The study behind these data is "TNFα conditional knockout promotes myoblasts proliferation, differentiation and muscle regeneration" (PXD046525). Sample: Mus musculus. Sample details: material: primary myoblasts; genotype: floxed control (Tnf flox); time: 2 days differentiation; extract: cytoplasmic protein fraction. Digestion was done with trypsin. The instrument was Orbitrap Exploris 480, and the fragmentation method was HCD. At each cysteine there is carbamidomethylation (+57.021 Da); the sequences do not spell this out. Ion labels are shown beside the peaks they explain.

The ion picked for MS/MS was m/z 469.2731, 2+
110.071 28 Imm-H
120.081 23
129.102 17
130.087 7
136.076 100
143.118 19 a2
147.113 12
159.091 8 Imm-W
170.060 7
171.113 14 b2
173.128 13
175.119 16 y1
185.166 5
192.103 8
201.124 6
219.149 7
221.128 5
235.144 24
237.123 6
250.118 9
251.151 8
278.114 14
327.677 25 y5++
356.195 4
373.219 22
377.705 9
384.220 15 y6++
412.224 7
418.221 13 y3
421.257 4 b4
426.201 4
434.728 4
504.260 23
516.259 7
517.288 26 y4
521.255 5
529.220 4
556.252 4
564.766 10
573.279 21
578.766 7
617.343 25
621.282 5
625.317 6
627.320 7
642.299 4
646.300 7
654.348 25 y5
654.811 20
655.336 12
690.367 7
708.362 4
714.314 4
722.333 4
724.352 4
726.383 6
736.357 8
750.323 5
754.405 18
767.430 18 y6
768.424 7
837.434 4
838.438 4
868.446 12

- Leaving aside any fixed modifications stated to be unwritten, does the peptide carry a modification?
  No, none to report.

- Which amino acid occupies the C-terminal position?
  It is arginine (R).

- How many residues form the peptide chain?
  8 residues long.

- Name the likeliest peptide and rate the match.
  AVLHVWGR (almost certain)

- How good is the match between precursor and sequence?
  Calculated m/z: 469.2720; error: +2.4 ppm.

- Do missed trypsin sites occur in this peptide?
  No, none.